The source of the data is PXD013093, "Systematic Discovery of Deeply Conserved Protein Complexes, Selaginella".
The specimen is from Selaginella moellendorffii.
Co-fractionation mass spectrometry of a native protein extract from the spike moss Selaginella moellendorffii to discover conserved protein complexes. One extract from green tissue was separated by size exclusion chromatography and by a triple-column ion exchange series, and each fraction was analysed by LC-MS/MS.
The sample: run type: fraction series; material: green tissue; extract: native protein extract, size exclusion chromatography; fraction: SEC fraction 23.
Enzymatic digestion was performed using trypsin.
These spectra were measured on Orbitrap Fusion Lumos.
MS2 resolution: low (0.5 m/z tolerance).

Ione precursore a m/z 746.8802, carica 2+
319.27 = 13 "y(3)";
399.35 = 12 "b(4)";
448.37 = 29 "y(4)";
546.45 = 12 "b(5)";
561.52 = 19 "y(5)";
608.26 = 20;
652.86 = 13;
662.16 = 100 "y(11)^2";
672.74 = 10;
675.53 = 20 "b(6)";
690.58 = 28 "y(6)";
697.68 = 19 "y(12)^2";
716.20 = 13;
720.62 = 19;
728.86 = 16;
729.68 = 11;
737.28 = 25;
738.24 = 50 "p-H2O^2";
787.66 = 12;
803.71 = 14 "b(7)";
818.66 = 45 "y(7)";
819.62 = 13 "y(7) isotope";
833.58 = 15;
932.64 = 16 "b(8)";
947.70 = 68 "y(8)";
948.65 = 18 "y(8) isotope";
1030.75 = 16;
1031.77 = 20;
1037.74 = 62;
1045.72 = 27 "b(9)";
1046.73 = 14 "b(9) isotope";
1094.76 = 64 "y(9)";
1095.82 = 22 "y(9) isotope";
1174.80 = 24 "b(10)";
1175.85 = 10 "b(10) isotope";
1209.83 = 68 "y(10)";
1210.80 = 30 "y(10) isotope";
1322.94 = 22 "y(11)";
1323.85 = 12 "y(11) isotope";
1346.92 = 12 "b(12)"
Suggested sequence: VALDFEQELETAK
Confidence in the match: 99%
Molecular formula: C66H105N15O24; Precursor mass error: +0.1 ppm; Bonds covered: 11 of 12; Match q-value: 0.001; Protein match: Actin (SELMODRAFT_175956, D8S0X0); Protein positions: 221-233; Protein's organism: Selaginella moellendorffii; Measured neutral mass: 1491.746 Da; Residues the ladder does not order: T11-A12